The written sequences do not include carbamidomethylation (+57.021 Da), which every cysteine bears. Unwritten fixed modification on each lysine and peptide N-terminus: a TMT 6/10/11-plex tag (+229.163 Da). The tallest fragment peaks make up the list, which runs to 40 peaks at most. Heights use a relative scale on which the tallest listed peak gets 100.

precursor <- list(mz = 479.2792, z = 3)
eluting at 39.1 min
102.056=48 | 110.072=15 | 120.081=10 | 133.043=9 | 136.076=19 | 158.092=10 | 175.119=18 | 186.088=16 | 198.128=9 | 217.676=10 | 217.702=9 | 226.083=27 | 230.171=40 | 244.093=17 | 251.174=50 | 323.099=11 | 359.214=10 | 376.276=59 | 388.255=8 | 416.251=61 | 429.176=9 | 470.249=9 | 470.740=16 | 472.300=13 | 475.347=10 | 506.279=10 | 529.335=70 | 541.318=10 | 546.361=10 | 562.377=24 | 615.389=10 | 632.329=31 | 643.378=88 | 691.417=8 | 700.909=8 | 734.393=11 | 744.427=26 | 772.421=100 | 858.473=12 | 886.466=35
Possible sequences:
1) ELCLESVK, 0.99
PTMs: only the fixed ones
Elemental formula: C57[13C]8H112N12[15N]2O19S
Mass error: -0.0 ppm
Share of listed intensity explained: 26%
Bond coverage: 7 of 7
Source protein: Breast cancer metastasis-suppressor 1-like (Predicted), isoform CRA_b (Brms1l, B1WC78)
Location: 125-132
Species: Rattus norvegicus
Order not fixed by the main ion series: none
Annotated peaks: 376.276 -> y1, 475.347 -> y2, 562.377 -> y3, 691.417 -> y4, 359.214 -> b1, 472.300 -> b2, 632.329 -> b3, 102.056 -> immonium E, 133.043 -> immonium C(cam), 230.171 -> tag ion

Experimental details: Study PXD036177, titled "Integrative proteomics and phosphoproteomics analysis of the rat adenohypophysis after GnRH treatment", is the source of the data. Sample from Rattus norvegicus. Experimental condition: material: adenohypophysis; multiplexed conditions: negative control and GnRH (gonadorelin) treated. The sample was digested using trypsin. Fragmentation by HCD; spectra measured on Q Exactive HF.